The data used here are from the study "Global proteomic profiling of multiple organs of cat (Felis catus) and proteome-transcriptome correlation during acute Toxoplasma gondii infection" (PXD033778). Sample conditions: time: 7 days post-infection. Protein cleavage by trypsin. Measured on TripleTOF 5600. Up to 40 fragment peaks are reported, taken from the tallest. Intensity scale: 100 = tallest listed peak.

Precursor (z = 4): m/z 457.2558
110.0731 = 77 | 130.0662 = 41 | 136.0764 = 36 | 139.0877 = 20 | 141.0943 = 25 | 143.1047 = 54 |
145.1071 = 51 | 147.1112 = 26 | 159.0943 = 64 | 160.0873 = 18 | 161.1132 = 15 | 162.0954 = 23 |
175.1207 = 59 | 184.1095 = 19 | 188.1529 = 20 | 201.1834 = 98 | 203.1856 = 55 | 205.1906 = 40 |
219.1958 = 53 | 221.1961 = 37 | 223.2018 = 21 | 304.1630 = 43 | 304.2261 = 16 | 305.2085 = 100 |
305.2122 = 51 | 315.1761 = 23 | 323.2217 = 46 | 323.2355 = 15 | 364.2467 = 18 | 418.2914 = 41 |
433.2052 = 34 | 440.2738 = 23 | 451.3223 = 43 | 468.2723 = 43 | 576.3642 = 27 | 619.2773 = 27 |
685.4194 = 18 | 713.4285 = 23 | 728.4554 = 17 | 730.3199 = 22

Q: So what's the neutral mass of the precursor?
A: 1824.994 Da, which is the difference m/z − 1.00728 multiplied by 4.

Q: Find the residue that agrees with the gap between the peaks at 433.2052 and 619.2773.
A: The separation is 186.0721, consistent with tryptophan (W) at residue mass 186.0793.

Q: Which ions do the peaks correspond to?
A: y1 = 175.1207, y2 = 304.1630, y3 = 433.2052, y4 = 619.2773, b1 = 418.2914, y5-17 = 730.3199, immonium W = 159.0943, intact tag = 305.2122

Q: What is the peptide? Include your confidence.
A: [+304.2054]-LNK[+304.2054]DQWEER [almost certain, 99%]

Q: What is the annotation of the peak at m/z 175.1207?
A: m/z 175.1207 = y1; the last residue (R), charge 1+.